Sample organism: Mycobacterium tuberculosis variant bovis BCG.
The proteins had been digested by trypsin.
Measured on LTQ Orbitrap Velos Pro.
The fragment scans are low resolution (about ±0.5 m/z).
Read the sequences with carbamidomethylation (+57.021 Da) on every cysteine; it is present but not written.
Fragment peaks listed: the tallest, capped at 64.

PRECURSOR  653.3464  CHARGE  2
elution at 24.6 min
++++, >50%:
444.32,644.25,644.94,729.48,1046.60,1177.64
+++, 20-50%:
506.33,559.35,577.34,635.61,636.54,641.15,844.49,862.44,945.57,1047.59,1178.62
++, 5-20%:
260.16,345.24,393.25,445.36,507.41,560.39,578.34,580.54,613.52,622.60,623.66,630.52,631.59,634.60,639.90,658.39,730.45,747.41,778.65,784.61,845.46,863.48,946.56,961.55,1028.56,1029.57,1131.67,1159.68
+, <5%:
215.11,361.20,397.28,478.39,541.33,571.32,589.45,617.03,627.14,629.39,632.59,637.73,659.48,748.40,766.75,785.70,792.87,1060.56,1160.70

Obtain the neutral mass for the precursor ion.
A neutral mass of 1304.678 Da follows from (m/z − 1.00728) × 2.

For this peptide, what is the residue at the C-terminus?
R = arginine.

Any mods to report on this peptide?
Nope.

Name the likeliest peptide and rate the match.
KMTTDAVDVVAR [99%]

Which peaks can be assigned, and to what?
{"b2": 260.16, "y3": 345.24, "b3": 361.20, "y4": 444.32, "y5-H2O": 541.33, "y5": 559.35, "y5 isotope": 560.39, "b5": 577.34, "b5 isotope": 578.34, "y11(2+)": 589.45, "parent-H2O(2+)": 644.25, "y6": 658.39, "y7": 729.48, "y7 isotope": 730.45, "b7": 747.41, "b7 isotope": 748.40, "y8": 844.49, "b8": 862.44, "b8 isotope": 863.48, "y9": 945.57, "y9 isotope": 946.56, "b9": 961.55, "y10-H2O": 1028.56, "y10": 1046.60, "y10 isotope": 1047.59, "b10": 1060.56, "b11": 1131.67, "y11-H2O": 1159.68, "y11": 1177.64, "y11 isotope": 1178.62}

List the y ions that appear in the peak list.
y3, y4, y5, y6, y7, y8, y9, y10 and y11.

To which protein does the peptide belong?
Protease 4 (sppA, A0AA44LKH5), residues 509 to 520; number of other genes with the same peptide: 1.

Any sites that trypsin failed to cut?
1 in total, after K1.

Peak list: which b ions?
b2, b3, b5, b7, b8, b9, b10 and b11.